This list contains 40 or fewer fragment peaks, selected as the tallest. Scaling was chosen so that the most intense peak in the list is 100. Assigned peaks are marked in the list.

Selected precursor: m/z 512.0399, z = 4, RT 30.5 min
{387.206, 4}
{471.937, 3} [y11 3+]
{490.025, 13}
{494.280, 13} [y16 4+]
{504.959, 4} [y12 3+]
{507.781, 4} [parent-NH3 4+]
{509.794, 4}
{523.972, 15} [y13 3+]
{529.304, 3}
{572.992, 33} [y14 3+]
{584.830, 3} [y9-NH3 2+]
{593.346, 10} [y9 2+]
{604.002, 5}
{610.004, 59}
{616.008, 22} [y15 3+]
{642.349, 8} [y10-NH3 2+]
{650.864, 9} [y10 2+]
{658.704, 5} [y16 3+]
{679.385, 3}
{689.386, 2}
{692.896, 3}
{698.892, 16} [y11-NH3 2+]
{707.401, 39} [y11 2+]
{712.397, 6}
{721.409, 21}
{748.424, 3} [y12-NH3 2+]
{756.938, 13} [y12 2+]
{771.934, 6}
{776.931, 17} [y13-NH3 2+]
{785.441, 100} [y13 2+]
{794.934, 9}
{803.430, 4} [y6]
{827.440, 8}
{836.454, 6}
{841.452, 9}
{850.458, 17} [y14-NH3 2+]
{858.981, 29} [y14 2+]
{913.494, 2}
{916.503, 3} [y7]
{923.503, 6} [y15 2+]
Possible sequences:
* AKEFGVIDRILWRGQEK, very strong
Molecular formula: C93H149N27O25 | Theoretical neutral mass: 2044.1218 Da | Precursor mass error: +4.2 ppm | Explained intensity: 70% | Order not shown by the fragments: R9-I10, W12-K17

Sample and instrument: The sample was prepared from Arabidopsis thaliana. The sample: material: rosette leaf, StrepTactin affinity eluate. The digesting enzyme was trypsin. Measured on Q Exactive.